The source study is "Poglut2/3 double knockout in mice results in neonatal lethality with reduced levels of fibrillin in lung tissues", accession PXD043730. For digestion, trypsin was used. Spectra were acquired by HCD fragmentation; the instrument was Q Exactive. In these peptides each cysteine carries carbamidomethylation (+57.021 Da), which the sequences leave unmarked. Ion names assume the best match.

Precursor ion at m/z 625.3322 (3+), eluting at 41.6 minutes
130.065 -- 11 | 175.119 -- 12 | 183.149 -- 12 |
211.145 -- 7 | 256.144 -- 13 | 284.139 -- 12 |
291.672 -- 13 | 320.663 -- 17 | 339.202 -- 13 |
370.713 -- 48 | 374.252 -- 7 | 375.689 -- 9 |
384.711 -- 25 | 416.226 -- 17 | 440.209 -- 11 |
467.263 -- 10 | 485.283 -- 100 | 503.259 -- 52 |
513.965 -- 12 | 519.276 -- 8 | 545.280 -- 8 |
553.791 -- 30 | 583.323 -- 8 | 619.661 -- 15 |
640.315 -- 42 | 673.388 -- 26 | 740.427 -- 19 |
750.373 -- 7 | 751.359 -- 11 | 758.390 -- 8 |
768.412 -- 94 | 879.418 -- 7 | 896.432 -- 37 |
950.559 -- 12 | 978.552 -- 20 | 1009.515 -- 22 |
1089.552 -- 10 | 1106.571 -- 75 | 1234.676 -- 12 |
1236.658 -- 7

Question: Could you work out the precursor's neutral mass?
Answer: Using (m/z − 1.00728) × 3, the mass is 1872.975 Da.

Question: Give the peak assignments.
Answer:
y1 +R 175.119
y4 +GPS 416.226
y5 +S 503.259
y6 +H 640.315
y6²⁺ 320.663
y8 +QQ 896.432
y9 +L 1009.515
y10 +P 1106.571
y10²⁺ 553.791
b4 485.283
b5²⁺ +P 291.672
b6 +W 768.412
b6²⁺ 384.711
b8 +PL 978.552
b10 +QQ 1234.676
b13²⁺ +HSG 758.390
y7-H2O 750.373
y7-H2O²⁺ 375.689
y8-NH3²⁺ 440.209
y10-NH3 1089.552
y10-NH3²⁺ 545.280
a8 950.559
precursor-NH3³⁺ 619.661
int(PL-CO) 183.149
int(PL) 211.145
int(PW-CO) 256.144
int(PW) 284.139
int(PLQ) 339.202
int(PLQQ) 467.263

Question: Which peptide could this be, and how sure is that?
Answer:
1. RLSQPWPLQQHSGPSR, probability 0.99

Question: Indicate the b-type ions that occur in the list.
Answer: b4, b5, b6, b8, b10 and b13.

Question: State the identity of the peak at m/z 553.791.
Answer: The signal at m/z 553.791 corresponds to y10²⁺, namely the last 10 residues (PLQQHSGPSR), charge 2+.

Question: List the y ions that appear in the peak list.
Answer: y1, y4, y5, y6, y8, y9 and y10.